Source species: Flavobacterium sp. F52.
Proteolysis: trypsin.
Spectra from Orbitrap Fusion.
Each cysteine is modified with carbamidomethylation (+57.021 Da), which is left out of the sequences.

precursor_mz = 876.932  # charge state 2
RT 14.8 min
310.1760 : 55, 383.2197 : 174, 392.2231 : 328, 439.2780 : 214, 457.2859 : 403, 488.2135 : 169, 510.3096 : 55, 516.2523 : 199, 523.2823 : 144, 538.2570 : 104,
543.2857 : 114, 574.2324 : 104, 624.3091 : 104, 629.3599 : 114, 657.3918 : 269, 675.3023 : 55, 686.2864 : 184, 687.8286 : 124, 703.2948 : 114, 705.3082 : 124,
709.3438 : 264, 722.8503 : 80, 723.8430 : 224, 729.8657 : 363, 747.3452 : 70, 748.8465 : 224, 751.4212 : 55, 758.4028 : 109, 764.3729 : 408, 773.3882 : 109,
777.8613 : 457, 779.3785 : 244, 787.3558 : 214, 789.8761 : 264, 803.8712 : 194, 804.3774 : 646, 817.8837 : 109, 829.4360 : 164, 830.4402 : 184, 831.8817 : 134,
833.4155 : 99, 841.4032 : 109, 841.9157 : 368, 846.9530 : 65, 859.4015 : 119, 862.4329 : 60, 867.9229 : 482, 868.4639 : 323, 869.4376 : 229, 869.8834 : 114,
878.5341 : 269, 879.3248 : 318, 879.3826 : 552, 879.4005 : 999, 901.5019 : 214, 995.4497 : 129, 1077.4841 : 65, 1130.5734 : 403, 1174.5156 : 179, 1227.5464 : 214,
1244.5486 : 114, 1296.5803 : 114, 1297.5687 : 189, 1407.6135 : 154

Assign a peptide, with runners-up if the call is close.
AKGSIATEAHYQDAYK (prob. 0.99)

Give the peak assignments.
y2 (310.1760); b6-H2O (510.3096); y5 (624.3091); b7 (629.3599); y13++ (748.8465); b8 (758.4028); y6 (787.3558); b15++ (803.8712); b9 (829.4360); y15++ (841.4032); parent-H2O++ (867.9229); y8 (995.4497); y11 (1296.5803)

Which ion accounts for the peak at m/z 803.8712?
The peak at m/z 803.8712 is assigned to b15++, which represents the first 15 residues (AKGSIATEAHYQDAY), charge 2+.

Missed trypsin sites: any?
The peptide has 1, after K2.

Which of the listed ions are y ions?
y2, y5, y6, y8, y11, y13 and y15.